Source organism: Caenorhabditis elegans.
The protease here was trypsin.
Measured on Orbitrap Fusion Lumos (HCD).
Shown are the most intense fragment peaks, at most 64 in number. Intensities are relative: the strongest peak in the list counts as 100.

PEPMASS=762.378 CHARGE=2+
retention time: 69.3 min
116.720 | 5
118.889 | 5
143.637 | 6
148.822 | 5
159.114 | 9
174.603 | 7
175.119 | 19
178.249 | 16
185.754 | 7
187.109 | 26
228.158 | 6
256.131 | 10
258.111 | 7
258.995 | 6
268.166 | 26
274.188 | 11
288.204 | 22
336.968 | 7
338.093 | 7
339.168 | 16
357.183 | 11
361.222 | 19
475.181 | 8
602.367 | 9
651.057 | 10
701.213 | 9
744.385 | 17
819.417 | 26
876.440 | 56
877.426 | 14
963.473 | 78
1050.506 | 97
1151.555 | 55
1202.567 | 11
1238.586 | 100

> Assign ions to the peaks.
{"175.119": "y1+", "274.188": "y2+", "361.222": "y3+", "602.367": "y5+", "819.417": "y7+", "876.440": "y8+", "963.473": "y9+", "1050.506": "y10+", "1151.555": "y11+", "1238.586": "y12+", "187.109": "b2+", "744.385": "y6-H2O+", "268.166": "b3-H2O+", "159.114": "a2+"}

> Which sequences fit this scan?
1) VSVSTSSGGC[Carbamidomethyl]QLSVR [high, 99%]

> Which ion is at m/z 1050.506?
At m/z 1050.506 the ion is y10+, which denotes the last 10 residues (SSGGCQLSVR), charge 1+.

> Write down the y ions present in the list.
y1, y2, y3, y5, y7, y8, y9, y10, y11 and y12.

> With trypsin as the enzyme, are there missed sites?
No missed cleavages.

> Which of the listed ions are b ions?
b2.